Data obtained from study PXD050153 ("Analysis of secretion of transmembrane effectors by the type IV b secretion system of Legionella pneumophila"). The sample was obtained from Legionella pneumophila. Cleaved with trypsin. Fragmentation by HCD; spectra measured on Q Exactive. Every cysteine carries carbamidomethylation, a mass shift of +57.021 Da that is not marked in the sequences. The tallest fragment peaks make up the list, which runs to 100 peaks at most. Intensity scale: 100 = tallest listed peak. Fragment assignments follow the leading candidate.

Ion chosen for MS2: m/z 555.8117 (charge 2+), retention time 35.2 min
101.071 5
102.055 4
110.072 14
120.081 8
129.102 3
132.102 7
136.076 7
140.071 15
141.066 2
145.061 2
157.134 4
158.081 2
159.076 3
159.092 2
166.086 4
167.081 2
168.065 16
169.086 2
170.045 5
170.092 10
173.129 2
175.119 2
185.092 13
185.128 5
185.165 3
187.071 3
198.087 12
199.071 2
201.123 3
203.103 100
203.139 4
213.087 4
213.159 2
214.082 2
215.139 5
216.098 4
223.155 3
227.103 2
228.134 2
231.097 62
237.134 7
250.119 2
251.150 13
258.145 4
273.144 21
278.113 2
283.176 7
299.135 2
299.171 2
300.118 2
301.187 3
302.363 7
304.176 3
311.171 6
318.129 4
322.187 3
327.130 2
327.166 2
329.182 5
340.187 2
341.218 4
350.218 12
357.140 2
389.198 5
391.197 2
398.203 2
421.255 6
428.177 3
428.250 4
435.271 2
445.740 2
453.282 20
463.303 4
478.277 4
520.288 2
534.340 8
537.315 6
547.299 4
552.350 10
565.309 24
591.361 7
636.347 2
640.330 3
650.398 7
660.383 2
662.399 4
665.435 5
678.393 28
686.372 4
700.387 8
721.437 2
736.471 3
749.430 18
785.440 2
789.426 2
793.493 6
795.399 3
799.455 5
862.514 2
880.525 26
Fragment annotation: 102.055 [Imm-E] | 110.072 [Imm-H] | 132.102 [y1] | 145.061 [internal SG] | 185.128 [y2-H2O] | 185.165 [internal IV-CO] | 198.087 [internal SGA-H2O] | 203.103 [a2] | 203.139 [y2] | 213.087 [b2-H2O] | 213.159 [internal IV] | 216.098 [internal SGA] | 223.155 [internal HL-CO] | 231.097 [b2] | 237.134 [internal VH] | 251.150 [internal HL] | 300.118 [b3-H2O] | 318.129 [b3] | 322.187 [internal HLA] | 329.182 [internal SGAI] | 341.218 [internal GAIV] | 350.218 [internal IVH] | 357.140 [b4-H2O] | 389.198 [b8-H2O(2+)] | 398.203 [b8(2+)] | 421.255 [internal AIVH] | 428.177 [b5-H2O] | 435.271 [y4-H2O] | 445.740 [b9-H2O(2+)] | 453.282 [y4] | 463.303 [internal IVHL] | 547.299 [parent-NH3(2+)] | 552.350 [y5] | 640.330 [b7-H2O] | 665.435 [y6] | 736.471 [y7] | 793.493 [y8] | 795.399 [b8] | 862.514 [y9-H2O] | 880.525 [y9]
First choice: TESGAIVHLAL (firm, 99%)
Elemental formula: C49H83N13O16; Calculated monoisotopic mass: 1109.6081 Da; Precursor error: +0.7 ppm; Share of listed intensity explained: 54%; Cleavages seen: 9 of 10; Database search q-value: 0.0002; Termini: one end was not made by the enzyme